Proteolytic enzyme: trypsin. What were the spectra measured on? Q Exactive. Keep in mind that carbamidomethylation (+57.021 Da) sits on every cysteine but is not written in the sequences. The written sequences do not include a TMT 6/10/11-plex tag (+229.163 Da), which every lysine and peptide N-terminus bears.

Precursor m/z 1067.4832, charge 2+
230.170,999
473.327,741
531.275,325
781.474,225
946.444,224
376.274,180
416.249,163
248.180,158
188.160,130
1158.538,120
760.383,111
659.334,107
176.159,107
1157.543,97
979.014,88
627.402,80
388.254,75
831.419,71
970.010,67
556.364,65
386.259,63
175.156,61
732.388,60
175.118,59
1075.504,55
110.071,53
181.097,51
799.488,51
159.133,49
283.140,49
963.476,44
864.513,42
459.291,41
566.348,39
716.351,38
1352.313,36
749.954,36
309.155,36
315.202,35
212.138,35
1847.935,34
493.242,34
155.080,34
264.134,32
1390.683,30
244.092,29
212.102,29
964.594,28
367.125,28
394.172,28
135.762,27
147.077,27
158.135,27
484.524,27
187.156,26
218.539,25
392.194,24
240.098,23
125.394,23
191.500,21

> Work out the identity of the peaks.
y1 +K = 376.274, y2 +P = 473.327, b1 +W = 416.249, b2 +D = 531.275, b3 +Q = 659.334, b4 +T = 760.383, b5 +A = 831.419, b6 +D = 946.444, y3-H3PO4 = 556.364, y4-H3PO4 = 627.402, y6-H3PO4 = 781.474, b8-H3PO4 = 1157.543, a1 = 388.254, a4 = 732.388, int PG = 155.080, int DQ = 244.092, whole tag = 230.170, b8-H3PO4 iso1 = 1158.538

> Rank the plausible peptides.
WDQTADQT[Phospho]PGAT[Phospho]PK (0.99)

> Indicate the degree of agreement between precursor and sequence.
The m/z should be 1067.4866 in theory, so the error is -3.2 ppm.

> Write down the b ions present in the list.
b1, b2, b3, b4, b5 and b6.

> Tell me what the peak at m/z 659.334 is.
The signal at m/z 659.334 corresponds to b3, namely the first 3 residues (WDQ), charge 1+.

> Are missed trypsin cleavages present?
There are none.